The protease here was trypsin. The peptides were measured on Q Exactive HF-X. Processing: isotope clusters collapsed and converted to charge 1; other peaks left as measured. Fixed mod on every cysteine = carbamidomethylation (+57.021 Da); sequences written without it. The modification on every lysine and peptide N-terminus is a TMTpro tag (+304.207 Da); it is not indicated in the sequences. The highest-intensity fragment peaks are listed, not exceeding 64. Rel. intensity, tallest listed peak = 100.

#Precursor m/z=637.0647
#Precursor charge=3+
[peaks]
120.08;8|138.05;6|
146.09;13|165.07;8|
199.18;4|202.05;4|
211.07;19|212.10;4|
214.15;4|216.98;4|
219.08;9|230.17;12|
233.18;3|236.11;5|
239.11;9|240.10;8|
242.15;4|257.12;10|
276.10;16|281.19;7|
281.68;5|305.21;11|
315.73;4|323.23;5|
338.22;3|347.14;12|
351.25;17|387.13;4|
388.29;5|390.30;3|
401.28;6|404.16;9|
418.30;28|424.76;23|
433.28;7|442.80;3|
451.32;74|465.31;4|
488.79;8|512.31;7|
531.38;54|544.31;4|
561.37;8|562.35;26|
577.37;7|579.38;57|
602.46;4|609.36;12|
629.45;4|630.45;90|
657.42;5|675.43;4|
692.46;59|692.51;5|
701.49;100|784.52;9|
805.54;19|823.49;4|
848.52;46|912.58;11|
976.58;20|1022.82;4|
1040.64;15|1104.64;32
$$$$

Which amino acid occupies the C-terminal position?
Lysine [K].

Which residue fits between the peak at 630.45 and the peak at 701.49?
Gap of 71.04 observed, consistent with residue mass 71.04 for alanine (A).

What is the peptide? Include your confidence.
LLVAM(ox)QQLLQK
Est. probability: 0.99
Alternatives: nothing close

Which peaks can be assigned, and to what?
- internal-QL-CO, 214.15
- internal-AM(ox), 219.08
- internal-QL, 242.15
- internal-QQ, 257.12
- internal-M(ox)Q, 276.10
- y2-NH3^2, 281.68
- cleaved tag, 305.21
- y3-NH3^2, 338.22
- internal-AM(ox)Q, 347.14
- a1, 390.30
- internal-M(ox)QQ, 404.16
- b1, 418.30
- y1, 451.32
- b2, 531.38
- y2-H2O, 561.37
- y2-NH3, 562.35
- y2, 579.38
- a3, 602.46
- b3, 630.45
- y3-NH3, 675.43
- y3, 692.46
- b4, 701.49
- b5-CH4SO, 784.52
- y4, 805.54
- b5, 848.52
- b6-CH4SO, 912.58
- b6, 976.58
- b7-CH4SO, 1040.64
- b7, 1104.64

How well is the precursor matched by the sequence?
The computed m/z is 637.0649; the error is therefore -0.2 ppm.

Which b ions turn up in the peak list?
b1, b2, b3, b4, b5, b6 and b7.